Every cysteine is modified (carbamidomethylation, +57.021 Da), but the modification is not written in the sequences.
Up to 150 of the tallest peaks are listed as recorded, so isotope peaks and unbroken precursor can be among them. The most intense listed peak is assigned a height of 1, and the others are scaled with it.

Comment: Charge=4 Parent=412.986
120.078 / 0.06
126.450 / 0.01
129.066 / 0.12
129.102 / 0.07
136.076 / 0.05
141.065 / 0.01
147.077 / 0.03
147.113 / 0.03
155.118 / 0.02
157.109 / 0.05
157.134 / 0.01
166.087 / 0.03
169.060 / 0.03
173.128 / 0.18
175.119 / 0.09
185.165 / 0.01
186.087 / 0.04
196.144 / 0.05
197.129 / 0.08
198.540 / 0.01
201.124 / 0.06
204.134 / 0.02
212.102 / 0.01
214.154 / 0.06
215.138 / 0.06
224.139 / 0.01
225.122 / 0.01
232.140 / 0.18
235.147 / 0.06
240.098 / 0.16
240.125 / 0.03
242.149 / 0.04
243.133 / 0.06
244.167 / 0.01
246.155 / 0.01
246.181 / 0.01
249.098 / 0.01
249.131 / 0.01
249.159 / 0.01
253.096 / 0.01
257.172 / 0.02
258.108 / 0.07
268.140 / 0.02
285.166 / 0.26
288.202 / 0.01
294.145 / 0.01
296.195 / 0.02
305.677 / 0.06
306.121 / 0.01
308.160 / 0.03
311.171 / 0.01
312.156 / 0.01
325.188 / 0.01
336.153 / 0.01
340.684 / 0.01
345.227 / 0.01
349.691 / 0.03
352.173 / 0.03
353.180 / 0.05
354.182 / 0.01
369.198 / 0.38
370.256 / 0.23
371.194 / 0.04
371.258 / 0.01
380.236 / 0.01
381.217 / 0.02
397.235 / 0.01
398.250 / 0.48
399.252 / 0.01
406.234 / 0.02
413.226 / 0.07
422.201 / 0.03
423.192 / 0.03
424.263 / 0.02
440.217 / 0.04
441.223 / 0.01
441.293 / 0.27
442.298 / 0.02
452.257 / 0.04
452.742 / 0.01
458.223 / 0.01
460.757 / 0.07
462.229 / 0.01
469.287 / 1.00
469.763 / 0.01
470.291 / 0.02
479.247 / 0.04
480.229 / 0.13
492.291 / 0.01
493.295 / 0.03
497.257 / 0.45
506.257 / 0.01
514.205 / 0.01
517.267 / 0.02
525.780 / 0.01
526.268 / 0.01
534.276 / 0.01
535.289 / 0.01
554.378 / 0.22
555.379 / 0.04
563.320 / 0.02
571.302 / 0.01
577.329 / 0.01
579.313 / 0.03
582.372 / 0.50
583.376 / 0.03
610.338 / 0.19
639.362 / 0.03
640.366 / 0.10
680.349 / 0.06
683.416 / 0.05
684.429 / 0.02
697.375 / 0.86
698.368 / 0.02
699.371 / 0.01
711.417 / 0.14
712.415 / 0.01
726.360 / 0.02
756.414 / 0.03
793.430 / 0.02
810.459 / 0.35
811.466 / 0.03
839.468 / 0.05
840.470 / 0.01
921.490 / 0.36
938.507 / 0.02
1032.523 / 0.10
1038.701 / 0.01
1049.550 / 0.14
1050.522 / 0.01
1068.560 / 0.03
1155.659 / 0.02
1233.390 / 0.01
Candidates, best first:
- RQLALEQLSIQHGR (secure)
PTMs: none | Elemental formula: C70H121N25O21 | Cleavages seen: 12 of 13 | Measured neutral mass: 1647.915 Da | Residues the ladder does not order: R1-Q2
Ions assigned: y1-H2O 157.109, internal LS-CO 173.128, y1 175.119, internal LS 201.124, internal QL-CO 214.154, internal LE-CO 215.138, internal LE-H2O 225.122, y2 232.140, b4 2+ 235.147, internal EQ-H2O 240.098, internal QL 242.149, internal LE 243.133, y4 2+ 249.131, a2 257.172, internal EQ 258.108, b2-NH3 268.140, b2 285.166, y5 2+ 305.677, y3-NH3 352.173, internal LEQ-H2O 353.180, internal LEQ-H2O isotope 354.182, y3 369.198, a3 370.256, internal LEQ 371.194, a3 isotope 371.258, b3-H2O 380.236, b3-NH3 381.217, b3 398.250, b3 isotope 399.252, a4 441.293, a4 isotope 442.298, b4-NH3 452.257, internal EQLS 458.223, y8-H2O 2+ 460.757, b4 469.287, y8 2+ 469.763, b4 isotope 470.291, y4-H2O 479.247, y4-NH3 480.229, y4 497.257, y9 2+ 534.276, a5 554.378, a5 isotope 555.379, b5 582.372, b5 isotope 583.376, y5 610.338, y6-NH3 680.349, a6 683.416, y6 697.375, b6 711.417, b6 isotope 712.415, y7-NH3 793.430, y7 810.459, y7 isotope 811.466, b7 839.468, b7 isotope 840.470, y8-NH3 921.490, y8 938.507, y9-H2O 1049.550, y9-NH3 1050.522

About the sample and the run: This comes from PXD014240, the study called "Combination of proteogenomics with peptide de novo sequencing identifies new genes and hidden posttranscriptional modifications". organism=Sordaria macrospora. Recorded for this sample: strain: R19027 (wild type); genotype: wild type; genome: PRJNA391581; material: mycelium; time: 7 days; medium: BMM liquid medium; method: trypsin digestion, pH 8. The peptides come from proteins digested with trypsin.